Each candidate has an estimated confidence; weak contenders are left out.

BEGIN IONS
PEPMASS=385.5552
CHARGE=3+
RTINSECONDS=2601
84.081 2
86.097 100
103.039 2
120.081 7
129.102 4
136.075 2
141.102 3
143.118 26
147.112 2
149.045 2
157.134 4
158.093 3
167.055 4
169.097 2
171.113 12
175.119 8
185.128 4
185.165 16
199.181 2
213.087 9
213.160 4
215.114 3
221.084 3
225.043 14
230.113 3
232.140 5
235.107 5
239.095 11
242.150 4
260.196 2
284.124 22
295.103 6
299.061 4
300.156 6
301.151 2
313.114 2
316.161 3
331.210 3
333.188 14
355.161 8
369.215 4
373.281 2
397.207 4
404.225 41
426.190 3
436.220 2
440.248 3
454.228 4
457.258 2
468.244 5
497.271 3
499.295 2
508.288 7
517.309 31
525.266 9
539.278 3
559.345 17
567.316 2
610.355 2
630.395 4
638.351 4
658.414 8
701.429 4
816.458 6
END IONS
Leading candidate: AVAPDAIIATGR
How sure: 99%
Mods: none | Molecular formula: C50H87N15O16 | Calculated monoisotopic mass: 1153.6455 Da | Error: -1.5 ppm | Bonds covered: 10 of 11 | From protein: Malate dehydrogenase (Oxaloacetate-decarboxylating) (NADP(+))., Phosphate acetyltransferase (Pden_2224, A1B472) | Protein's organism: Paracoccus denitrificans | Order not shown by the fragments: A1-V2
Explained peaks: 86.097 L/I immonium | 141.102 int(AP-CO) | 143.118 a2 | 157.134 int(AI-CO) | 158.093 y1-NH3 | 169.097 int(AP) | 171.113 b2 | 175.119 y1 | 185.128 int(AI) | 213.087 int(PD) | 215.114 y2-NH3 | 230.113 int(ATG) | 232.140 y2 | 242.150 b3 | 284.124 int(APD) | 300.156 int(DAI) | 316.161 y3-NH3 | 333.188 y3 | 355.161 int(APDA) | 397.207 int(PDAI) | 404.225 y4 | 436.220 b5-H2O | 454.228 b5 | 457.258 y9(2+) | 497.271 a6 | 499.295 y5-H2O | 517.309 y5 | 525.266 b6 | 610.355 a7 | 630.395 y6 | 638.351 b7 | 701.429 y7 | 816.458 y8

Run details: Sample: Paracoccus denitrificans SD1. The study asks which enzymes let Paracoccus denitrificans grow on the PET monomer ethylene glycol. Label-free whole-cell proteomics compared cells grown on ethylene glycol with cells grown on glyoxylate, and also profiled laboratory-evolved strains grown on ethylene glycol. Conditions of this sample: material: cells. The digesting enzyme was trypsin. Fragmentation was carried out by HCD, with Orbitrap Exploris 480 as the instrument.